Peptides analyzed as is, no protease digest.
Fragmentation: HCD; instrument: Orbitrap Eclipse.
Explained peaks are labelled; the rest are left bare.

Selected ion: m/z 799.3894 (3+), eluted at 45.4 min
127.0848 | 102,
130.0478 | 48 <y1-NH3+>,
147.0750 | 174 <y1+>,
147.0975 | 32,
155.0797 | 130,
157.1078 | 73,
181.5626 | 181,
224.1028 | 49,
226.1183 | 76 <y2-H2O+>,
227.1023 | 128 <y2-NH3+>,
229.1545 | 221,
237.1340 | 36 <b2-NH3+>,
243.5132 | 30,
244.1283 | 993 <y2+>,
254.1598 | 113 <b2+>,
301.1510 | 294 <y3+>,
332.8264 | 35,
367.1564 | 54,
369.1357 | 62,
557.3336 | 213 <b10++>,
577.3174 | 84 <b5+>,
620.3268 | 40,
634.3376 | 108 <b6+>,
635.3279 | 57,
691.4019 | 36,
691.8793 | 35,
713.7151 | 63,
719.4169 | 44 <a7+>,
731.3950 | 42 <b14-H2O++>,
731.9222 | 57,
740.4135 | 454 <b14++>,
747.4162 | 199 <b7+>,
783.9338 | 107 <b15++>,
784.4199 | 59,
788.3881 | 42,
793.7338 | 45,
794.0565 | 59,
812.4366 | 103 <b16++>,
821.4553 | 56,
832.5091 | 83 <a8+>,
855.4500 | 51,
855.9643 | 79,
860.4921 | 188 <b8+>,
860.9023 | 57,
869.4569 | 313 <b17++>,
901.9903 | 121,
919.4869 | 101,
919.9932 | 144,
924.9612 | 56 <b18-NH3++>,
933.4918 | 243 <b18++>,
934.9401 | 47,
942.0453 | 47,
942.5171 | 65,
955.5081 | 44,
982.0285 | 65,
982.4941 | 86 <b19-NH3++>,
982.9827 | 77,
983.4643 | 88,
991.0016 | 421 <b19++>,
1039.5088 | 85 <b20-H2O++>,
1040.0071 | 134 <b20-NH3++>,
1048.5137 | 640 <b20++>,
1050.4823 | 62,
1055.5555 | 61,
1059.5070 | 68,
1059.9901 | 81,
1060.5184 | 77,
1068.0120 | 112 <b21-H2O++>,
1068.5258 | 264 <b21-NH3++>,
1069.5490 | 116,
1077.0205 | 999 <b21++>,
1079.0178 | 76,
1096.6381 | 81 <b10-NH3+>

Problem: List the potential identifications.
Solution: RPPPEGLLPRPPGDSGNQDDGPQ
P(correct): 99%

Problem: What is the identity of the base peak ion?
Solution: The ion b21++ gives the peak at m/z 1077.0205; it corresponds to the first 21 residues (RPPPEGLLPRPPGDSGNQDDG), charge 2+.

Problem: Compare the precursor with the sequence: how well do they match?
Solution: The calculated m/z is 799.3912, so the error is -2.2 ppm.

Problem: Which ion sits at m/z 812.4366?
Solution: The signal at m/z 812.4366 corresponds to b16++, namely the first 16 residues (RPPPEGLLPRPPGDSG), charge 2+.